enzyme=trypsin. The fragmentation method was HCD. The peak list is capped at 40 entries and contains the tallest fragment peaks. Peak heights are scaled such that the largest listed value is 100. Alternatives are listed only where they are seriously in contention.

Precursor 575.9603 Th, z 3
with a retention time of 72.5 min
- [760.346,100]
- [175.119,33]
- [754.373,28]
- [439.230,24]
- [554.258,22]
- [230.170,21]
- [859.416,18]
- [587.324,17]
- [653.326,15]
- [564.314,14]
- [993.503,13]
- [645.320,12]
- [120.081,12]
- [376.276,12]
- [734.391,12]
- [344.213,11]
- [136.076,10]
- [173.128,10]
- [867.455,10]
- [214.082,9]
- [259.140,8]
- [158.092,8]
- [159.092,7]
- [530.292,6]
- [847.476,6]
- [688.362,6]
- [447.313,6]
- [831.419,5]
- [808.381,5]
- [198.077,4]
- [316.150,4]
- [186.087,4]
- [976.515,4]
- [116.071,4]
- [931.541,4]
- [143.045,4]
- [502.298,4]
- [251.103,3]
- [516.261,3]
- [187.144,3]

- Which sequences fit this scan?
  (tmt)-NWDDVLTVDYTR
Match probability: 99%

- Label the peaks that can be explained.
  imm(Y) 136.08
y1-NH3 158.09
imm(W) 159.09
y1 175.12
intact tag 230.17
y2-NH3 259.14
int. TVD 316.15
b1 344.21
y3 439.23
a2 502.30
b2 530.29
y4 554.26
b3 645.32
y5 653.33
y6 754.37
b4 760.35
a5 831.42
b5 859.42
y7 867.46

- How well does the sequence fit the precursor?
  The error is +1.1 ppm relative to the theoretical m/z of 575.9597.

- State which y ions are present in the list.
  y1, y3, y4, y5, y6 and y7.